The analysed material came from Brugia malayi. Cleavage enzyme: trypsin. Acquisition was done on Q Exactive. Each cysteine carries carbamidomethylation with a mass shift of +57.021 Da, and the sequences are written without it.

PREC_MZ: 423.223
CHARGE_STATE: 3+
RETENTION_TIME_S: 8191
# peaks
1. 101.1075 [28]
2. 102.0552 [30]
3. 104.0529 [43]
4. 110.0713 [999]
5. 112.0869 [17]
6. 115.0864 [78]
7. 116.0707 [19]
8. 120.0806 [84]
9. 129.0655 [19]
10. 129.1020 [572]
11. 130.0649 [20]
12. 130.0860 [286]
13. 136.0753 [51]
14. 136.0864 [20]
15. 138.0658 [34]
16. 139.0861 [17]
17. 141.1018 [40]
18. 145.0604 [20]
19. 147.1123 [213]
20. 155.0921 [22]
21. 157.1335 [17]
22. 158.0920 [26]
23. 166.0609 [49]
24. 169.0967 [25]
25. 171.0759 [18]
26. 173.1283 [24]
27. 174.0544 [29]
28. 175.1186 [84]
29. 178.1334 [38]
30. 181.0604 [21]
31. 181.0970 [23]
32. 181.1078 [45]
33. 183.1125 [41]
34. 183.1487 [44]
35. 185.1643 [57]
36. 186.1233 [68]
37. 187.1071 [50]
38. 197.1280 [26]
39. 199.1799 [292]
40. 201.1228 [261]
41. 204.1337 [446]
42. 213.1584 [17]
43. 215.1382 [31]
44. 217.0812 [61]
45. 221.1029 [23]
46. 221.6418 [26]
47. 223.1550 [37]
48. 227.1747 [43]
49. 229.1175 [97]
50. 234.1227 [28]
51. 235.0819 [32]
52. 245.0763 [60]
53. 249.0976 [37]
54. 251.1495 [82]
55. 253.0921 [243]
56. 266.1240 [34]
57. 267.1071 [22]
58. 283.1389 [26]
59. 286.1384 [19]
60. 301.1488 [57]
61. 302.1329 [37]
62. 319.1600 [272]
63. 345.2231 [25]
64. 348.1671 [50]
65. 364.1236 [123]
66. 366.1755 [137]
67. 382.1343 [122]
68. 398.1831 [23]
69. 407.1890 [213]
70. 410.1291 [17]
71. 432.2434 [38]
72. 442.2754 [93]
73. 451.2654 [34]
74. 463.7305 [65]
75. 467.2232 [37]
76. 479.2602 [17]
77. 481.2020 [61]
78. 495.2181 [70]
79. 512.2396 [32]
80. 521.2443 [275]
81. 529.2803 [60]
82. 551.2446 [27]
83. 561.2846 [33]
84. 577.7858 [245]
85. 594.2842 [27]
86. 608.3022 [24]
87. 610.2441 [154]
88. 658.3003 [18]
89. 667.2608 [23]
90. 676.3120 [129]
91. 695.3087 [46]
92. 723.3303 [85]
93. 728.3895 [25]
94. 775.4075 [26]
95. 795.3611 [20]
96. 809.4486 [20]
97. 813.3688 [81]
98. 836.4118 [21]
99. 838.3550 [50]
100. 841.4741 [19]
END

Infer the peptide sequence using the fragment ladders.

The precursor has m/z 423.223 and charge 3+, which gives a neutral mass of 1266.647 Da.

Here is the y series, read from the C-terminus and starting from water plus a proton (19.018):
y1 147.1123: +128.0945 = K
y2 204.1337: +57.0214 = G
y3 319.1600: +115.0263 = tentatively D
y4 432.2434: +113.0834 = L/I
y5 561.2846: +129.0412 = E
y6 676.3120: +115.0274 = D
y7 813.3688: +137.0568 = H
Interval from the last y ion to the full peptide (MH+): 454.29 = a gap, left open

For the b series, read from the N-terminus and start from a proton (1.007):
b2 227.1747: +226.1674 = tentatively L/I + L/I
b 836.4118: +609.2371 = a gap, left open

Across the two ladders, b 227.1747 to the complement of y 813.3688: 228.12 = a gap that may be D + L/I, or E + V (this step gives no order)

From these steps alone: [226.1674 Da][228.12 Da]HDEL[115.0263 Da]GK. Leu and Ile weigh the same, so both are written L.

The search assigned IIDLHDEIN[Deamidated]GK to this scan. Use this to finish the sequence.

226.1674: II, 226.168 by calculation
228.12: DL, 228.111 by calculation
115.0263: N[Deamidated], 115.027 by calculation
Whole peptide: calculated 1266.646 Da, measured 1266.647.

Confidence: 0.99
Peak labels:
- imm. K, 101.11
- imm. E, 102.06
- imm. H, 110.07
- y1-H2O, 129.10
- y1-NH3, 130.09
- y1, 147.11
- y2-H2O, 186.12
- y2-NH3, 187.11
- a2, 199.18
- internal-ID-CO, 201.12
- y2, 204.13
- internal-DE-CO, 217.08
- internal-LH-CO, 223.16
- b2, 227.17
- internal-ID, 229.12
- internal-DE, 245.08
- internal-LH, 251.15
- internal-HD, 253.09
- internal-IN[Deamidated]G, 286.14
- y3-H2O, 301.15
- y3-NH3, 302.13
- y3, 319.16
- internal-HDE-H2O, 364.12
- internal-DLH, 366.18
- internal-HDE, 382.13
- y7-H2O++, 398.18
- y7++, 407.19
- y4, 432.24
- y8++, 463.73
- internal-IDLH, 479.26
- internal-DLHD, 481.20
- internal-LHDE, 495.22
- y9-H2O++, 512.24
- y9++, 521.24
- y5, 561.28
- y10++, 577.79
- y6-H2O, 658.30
- y6, 676.31
- y7-H2O, 795.36
- y7, 813.37
- b7, 836.41